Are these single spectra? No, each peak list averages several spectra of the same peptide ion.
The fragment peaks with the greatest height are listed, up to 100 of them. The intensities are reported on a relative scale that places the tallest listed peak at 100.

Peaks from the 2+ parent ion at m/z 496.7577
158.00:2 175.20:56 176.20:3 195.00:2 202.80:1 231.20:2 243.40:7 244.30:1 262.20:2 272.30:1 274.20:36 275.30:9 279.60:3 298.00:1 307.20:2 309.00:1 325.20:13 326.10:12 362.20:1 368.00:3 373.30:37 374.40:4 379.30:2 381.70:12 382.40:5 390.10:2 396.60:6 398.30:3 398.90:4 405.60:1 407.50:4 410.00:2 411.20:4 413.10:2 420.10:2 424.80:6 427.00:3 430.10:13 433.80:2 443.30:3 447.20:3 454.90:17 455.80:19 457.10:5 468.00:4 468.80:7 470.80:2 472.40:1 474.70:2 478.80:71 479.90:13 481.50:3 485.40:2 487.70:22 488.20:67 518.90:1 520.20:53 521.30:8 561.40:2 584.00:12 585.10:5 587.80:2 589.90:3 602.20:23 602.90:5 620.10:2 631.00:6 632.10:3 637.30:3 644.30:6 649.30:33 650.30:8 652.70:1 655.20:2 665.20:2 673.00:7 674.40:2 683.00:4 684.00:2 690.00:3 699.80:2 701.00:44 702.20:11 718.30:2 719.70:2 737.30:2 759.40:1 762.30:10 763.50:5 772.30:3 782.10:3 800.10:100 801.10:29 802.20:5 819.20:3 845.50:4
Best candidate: ETLEM(ox)VVR
Probability: 0.99
PTMs: oxidation on M5
Cleavages seen: 6 of 7
Protein match: D-amino acid dehydrogenase (dadA, P0A6J5)
Residues: 329-336
Order not fixed by the main ion series: E1-T2
Assigned peaks: 488.20: parent-H2O(2+), 175.20: y1, 520.20: y4, 373.30: y3, 274.20: y2, 649.30: y5, 602.20: b5-H2O, 325.20: y5(2+), 381.70: y6(2+), 762.30: y6, 650.30: y5 M+1, 521.30: y4 M+1, 374.40: y3 M+1, 845.50: y7-H2O

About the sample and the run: Sample from Escherichia coli. Fragmentation by CID. Expect fragment mass errors of up to 0.5 m/z.